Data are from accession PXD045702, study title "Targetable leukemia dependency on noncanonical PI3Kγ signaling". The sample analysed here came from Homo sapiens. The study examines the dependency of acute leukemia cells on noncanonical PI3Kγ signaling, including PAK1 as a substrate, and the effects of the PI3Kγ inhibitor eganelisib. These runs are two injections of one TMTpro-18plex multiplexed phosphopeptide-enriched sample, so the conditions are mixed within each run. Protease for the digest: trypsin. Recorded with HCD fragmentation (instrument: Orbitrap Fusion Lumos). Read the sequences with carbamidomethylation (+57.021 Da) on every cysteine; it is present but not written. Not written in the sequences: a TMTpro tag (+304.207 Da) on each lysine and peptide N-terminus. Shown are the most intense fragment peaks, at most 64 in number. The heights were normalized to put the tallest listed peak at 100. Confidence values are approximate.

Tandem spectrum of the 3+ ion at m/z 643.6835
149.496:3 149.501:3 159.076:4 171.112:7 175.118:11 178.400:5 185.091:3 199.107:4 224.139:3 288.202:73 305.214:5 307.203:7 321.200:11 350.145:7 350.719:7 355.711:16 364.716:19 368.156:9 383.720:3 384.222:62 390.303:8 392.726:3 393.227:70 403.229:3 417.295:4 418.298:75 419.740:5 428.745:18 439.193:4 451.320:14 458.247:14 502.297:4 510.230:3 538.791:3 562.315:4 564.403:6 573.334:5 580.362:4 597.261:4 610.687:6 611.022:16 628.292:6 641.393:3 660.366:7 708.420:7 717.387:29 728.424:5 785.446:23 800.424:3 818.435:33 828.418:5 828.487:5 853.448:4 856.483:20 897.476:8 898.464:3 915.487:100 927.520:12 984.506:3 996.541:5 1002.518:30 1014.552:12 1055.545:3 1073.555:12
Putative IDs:
1) LPS[Dehydrated]GSGAASPTGSAVDIR - more likely than not, 75%
2) LPSGS[Dehydrated]GAASPTGSAVDIR - less likely, 10%
Protein match: Neuroblast differentiation-associated protein AHNAK (AHNAK, Q09666)
Ion assignments, taking the likeliest candidate:
175.118 y1 +R
288.202 y2 +I
403.229 y3 +D
502.297 y4 +V
573.334 y5 +A
660.366 y6 +S
717.387 y7 +G
818.435 y8 +T
915.487 y9 +P
458.247 y9++
1002.518 y10 +S
1073.555 y11 +A
418.298 b1 +L
641.393 b4 +PS[Dehydrated]G
728.424 b5 +S
785.446 b6 +G
856.483 b7 +A
927.520 b8 +A
1014.552 b9 +S
800.424 y8-H2O
897.476 y9-H2O
898.464 y9-NH3
984.506 y10-H2O
1055.545 y11-H2O
996.541 b9-H2O
390.303 a1
828.487 a7
159.076 AS internal
171.112 AV internal
185.091 SP internal
199.107 PT internal
368.156 PS[Dehydrated]GSG internal
439.193 PS[Dehydrated]GSGA internal
305.214 whole tag